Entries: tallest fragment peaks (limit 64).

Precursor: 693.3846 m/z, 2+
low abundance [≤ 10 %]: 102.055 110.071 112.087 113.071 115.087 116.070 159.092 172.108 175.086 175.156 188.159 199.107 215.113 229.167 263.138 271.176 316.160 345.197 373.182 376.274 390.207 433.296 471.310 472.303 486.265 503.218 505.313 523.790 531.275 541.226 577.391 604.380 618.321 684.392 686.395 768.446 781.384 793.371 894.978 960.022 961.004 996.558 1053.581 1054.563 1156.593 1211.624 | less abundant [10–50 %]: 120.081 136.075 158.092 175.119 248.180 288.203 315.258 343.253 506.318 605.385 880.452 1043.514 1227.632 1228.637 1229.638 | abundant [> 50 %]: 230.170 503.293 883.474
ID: [+229.1629]-IYVYDIGTGR
ID confidence: confident, 99%
Alternative assignments: n/a
PTMs: a TMT 6/10/11-plex tag on the N-terminus; Monoisotopic mass: 1384.7554 Da; Share of listed intensity explained: 67%; Cleavages seen: 8 of 9; Protein's organism: Qipengyuania flava; Measured neutral mass: 1384.755 Da; Stretches of unproven order: T8-G9
Marked peaks: 112.09 = immonium R-NH3, 136.08 = immonium Y, 158.09 = y1-NH3, 175.12 = y1, 215.11 = y2-NH3, 230.17 = cleaved tag, 263.14 = int YV, 315.26 = a1, 316.16 = y3-NH3, 343.25 = b1, 373.18 = y4-NH3, 390.21 = y4, 486.27 = y5-NH3, 503.29 = y5, 506.32 = b2, 541.23 = int YVYD, 577.39 = a3, 605.39 = b3, 618.32 = y6, 768.45 = b4, 781.38 = y7, 880.45 = y8, 883.47 = b5, 996.56 = b6, 1043.51 = y9, 1053.58 = b7

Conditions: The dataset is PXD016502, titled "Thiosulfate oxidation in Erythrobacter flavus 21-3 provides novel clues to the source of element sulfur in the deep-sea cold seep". Sample from Qipengyuania flava. Experimental condition: strain: 21-3; genome: CP032228; material: cells; genotype: wild type; medium: 2216E marine broth in artificial seawater. The protein sample was treated with trypsin for digestion. Tandem mass spectra were obtained on Q Exactive Plus by means of HCD fragmentation.